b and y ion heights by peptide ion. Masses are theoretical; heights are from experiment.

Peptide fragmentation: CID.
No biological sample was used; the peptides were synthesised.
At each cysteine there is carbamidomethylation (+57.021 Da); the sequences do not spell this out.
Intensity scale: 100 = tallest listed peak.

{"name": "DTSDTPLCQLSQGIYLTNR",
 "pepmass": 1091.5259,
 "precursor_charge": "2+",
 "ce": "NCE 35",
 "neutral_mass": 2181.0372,
 "mz_values": [390.210, 419.141, 503.294, 520.189, 582.822, 666.357, 726.867, 730.325, 779.441, 783.409, 831.935, 836.462, 882.459, 890.356, 939.973, 964.521, 983.489, 1018.415, 1034.012, 1051.553, 1131.499, 1164.637, 1218.531, 1292.696, 1346.589, 1403.611, 1452.726, 1516.695, 1565.810, 1662.863, 1679.758, 1792.842, 1893.890],
 "intensity_values": [17, 2, 34, 13, 2, 100, 3, 6, 8, 2, 76, 66, 34, 5, 6, 26, 16, 13, 13, 71, 24, 22, 15, 18, 22, 6, 23, 47, 2, 41, 16, 16, 8],
 "ion": ["y3", "b4", "y4", "b5", "y10²⁺", "y5", "y12²⁺", "b7", "y6", "y13²⁺", "y14²⁺", "y7", "y15²⁺", "b8", "y16²⁺", "y8", "y17²⁺", "b9", "y18²⁺", "y9", "b10", "y10", "b11", "y11", "b12", "b13", "y12", "b14", "y13", "y14", "b15", "b16", "b17"]}

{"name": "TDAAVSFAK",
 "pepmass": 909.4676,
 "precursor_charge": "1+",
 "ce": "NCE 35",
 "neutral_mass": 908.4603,
 "mz_values": [288.119, 359.156, 365.218, 452.250, 458.225, 545.257, 551.319, 622.356, 692.325, 693.393, 763.362, 808.420],
 "intensity_values": [7, 12, 14, 55, 10, 4, 19, 10, 9, 100, 11, 2],
 "ion": ["b3", "b4", "y3", "y4", "b5", "b6", "y5", "y6", "b7", "y7", "b8", "y8"]}

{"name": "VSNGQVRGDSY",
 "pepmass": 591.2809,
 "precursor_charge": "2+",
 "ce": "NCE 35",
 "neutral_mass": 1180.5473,
 "mz_values": [182.081, 187.108, 269.113, 348.669, 358.172, 412.698, 441.162, 457.228, 498.231, 500.744, 541.747, 597.263, 696.331, 824.390, 881.411],
 "intensity_values": [5, 10, 14, 86, 10, 5, 5, 5, 57, 76, 100, 19, 29, 14, 14],
 "ion": ["y1", "b2", "y2", "y6²⁺", "b4", "y7²⁺", "y4", "b9²⁺", "y9²⁺", "b10²⁺", "y10²⁺", "y5", "y6", "y7", "y8"]}

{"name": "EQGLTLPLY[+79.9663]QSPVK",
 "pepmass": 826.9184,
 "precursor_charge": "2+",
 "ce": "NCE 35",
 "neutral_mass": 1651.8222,
 "mz_values": [343.234, 430.266, 506.249, 529.262, 558.325, 562.791, 642.346, 669.857, 698.368, 801.354, 914.438, 1011.491, 1124.575, 1225.623, 1395.728],
 "intensity_values": [1, 2, 3, 2, 2, 1, 7, 2, 3, 5, 1, 100, 22, 17, 3],
 "ion": ["y3", "y4", "y8²⁺", "b5", "y5", "y9²⁺", "b6", "y11²⁺", "y12²⁺", "y6", "y7", "y8", "y9", "y10", "y12"]}